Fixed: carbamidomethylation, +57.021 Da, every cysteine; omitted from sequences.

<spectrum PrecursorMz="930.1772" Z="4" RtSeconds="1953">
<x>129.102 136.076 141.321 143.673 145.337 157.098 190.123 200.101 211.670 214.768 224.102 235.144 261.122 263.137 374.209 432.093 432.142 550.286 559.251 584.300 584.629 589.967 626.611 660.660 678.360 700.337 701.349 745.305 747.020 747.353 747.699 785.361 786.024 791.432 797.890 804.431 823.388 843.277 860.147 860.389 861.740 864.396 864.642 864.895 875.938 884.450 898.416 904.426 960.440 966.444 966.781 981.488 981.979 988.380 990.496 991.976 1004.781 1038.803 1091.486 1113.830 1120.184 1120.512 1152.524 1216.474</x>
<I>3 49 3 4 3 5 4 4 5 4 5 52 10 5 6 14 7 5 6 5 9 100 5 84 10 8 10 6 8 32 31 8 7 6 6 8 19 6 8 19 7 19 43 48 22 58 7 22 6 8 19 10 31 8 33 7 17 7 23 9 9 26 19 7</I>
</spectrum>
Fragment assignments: y6 (678.360), y16^2 (884.450), y16^3 (589.967), y18^2 (990.496), y18^3 (660.660), y21^3 (747.020), y22^3 (785.361), b2 (263.137), y4-17^2 (224.102), y8-17 (904.426), y16-17^2 (875.938), y18-18^2 (981.488), y18-17^2 (981.979), a2 (235.144), Imm-Y (136.076), y21^3 M+1 (747.353)
Sequence: YVPSGTTDADQDLDGSDPDGPGRPRPEQDTLTGMR as its M+1 isotope - possible
Neutral mass: 3716.680 Da (M+1 peak)

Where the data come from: This one is from Homo sapiens. Digestion of the proteins employed trypsin. Precursors were fragmented using HCD.